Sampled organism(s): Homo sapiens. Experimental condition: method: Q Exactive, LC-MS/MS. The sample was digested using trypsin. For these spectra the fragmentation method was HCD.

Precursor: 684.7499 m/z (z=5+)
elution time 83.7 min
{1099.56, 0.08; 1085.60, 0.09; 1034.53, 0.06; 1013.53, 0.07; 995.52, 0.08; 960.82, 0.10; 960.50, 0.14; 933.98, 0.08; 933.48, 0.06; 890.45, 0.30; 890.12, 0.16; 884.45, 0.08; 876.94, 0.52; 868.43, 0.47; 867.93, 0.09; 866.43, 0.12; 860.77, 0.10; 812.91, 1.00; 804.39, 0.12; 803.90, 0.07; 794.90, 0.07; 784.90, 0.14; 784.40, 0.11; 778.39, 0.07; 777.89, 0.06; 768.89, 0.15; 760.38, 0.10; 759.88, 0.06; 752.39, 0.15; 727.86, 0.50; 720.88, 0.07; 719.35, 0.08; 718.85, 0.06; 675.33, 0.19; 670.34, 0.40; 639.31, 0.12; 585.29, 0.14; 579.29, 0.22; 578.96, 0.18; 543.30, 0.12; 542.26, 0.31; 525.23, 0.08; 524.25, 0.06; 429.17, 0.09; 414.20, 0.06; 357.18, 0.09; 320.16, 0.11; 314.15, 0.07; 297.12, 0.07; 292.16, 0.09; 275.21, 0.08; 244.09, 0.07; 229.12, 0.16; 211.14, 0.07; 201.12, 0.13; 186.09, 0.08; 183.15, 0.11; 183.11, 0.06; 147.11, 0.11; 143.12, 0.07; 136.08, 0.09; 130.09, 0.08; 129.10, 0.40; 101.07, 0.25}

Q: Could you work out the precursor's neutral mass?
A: By the relation M = (m/z − 1.00728) × 5, M is 3418.713 Da.

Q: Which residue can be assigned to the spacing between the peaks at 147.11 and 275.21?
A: The observed gap, 128.10, agrees with the residue mass of lysine (K), 128.09.

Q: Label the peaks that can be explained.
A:
y1 147.11
y2 275.21
y9(2+) 585.29
y11(2+) 670.34
y12(2+) 727.86
y13(2+) 784.40
y14(2+) 812.91
y15(2+) 876.94
y16(2+) 933.48
y18(2+) 1034.53
y23(3+) 866.43
y24(3+) 890.12
b2 229.12
b3 357.18
b4 414.20
b6 542.26
b7 639.31
b8 752.39
b16(2+) 777.89
y1-H2O 129.10
y1-NH3 130.09
y14-NH3(2+) 804.39
y15-H2O(2+) 867.93
y15-NH3(2+) 868.43
b6-H2O 524.25
b6-NH3 525.23
b15-NH3(2+) 718.85
b16-H2O(2+) 768.89
a2 201.12
int. PL-CO 183.15
int. QG 186.09
int. PL 211.14
int. DQ 244.09
int. YK 292.16
int. QGGA 314.15
Imm-Q 101.07
Imm-Y 136.08
b15-NH3(2+) isotope 719.35
b16(2+) isotope 778.39
y13(2+) isotope 784.90
y24(3+) isotope 890.45
y16(2+) isotope 933.98

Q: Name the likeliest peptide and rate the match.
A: LDQGGAPLAGTNKETTIQGLDGLSERC[Carbamidomethyl]AQYKK, 0.99

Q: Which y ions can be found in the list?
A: y1, y2, y9, y11, y12, y13, y14, y15, y16, y18, y23 and y24.

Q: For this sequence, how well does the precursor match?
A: The error is -0.6 ppm, given a calculated m/z of 684.7503.

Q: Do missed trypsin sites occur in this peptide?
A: n = 3; after K13, R26 and K31.

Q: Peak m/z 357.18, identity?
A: The signal at m/z 357.18 is annotated b3: the first 3 residues (LDQ), charge 1+.